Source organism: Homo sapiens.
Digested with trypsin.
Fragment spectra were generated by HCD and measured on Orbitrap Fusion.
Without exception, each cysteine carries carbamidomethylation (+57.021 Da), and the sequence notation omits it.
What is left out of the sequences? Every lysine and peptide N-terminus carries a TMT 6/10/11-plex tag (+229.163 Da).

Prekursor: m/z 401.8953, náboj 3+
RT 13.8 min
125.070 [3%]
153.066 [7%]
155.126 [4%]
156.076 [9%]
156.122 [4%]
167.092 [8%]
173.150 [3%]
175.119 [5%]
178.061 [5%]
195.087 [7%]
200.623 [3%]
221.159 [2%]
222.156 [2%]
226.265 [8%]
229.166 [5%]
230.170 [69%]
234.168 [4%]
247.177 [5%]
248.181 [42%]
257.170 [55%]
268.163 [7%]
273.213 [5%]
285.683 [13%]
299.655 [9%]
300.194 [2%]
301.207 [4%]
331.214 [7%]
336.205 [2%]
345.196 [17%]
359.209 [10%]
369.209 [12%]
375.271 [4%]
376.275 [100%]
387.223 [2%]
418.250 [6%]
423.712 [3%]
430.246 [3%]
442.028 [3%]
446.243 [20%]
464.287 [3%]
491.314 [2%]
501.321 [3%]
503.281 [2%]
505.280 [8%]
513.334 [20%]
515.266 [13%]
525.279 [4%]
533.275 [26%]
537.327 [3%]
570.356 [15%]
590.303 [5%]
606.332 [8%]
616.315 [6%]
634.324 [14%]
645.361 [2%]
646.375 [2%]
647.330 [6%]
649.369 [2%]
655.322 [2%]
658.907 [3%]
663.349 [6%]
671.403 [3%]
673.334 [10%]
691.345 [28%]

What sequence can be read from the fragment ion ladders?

The precursor, m/z 401.8953 with charge state 3+, has neutral mass 1202.664 Da.

Take water plus a proton (19.018) as the start and read the y series from the C-terminus:
y1 376.275: +357.257 = K(+229.16)
y2 513.334: +137.059 = H
y3 570.356: +57.022 = G
y4 671.403: +101.047 = T
Remaining mass between the last y ion and MH+: 532.27 = an unresolved gap

b series, reading in from the N-terminus, initial value a proton (1.007):
b1 345.196: +344.189 = D with the terminal +229.16
b2 446.243: +101.047 = T
b3 533.275: +87.032 = S
b4 634.324: +101.049 = T
b5 691.345: +57.021 = G
How far from the last b ion to MH+ minus water? 494.32 = a gap that could be H + K(+229.16)

matched_peptide = DTSTGHK; calculated_mass = 1202.666 Da.

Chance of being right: 0.99
Assigned peaks: 376.275 is y1 +K, 513.334 is y2 +H, 257.170 is y2++, 570.356 is y3 +G, 285.683 is y3++, 671.403 is y4 +T, 336.205 is y4++, 430.246 is y6++ +TS, 345.196 is b1 +D, 446.243 is b2 +T, 533.275 is b3 +S, 634.324 is b4 +T, 691.345 is b5 +G, 515.266 is b3-H2O, 616.315 is b4-H2O, 673.334 is b5-H2O, 418.250 is a2, 505.280 is a3, 606.332 is a4, 663.349 is a5, 167.092 is internal-GH-CO, 195.087 is internal-GH, 230.170 is tag ion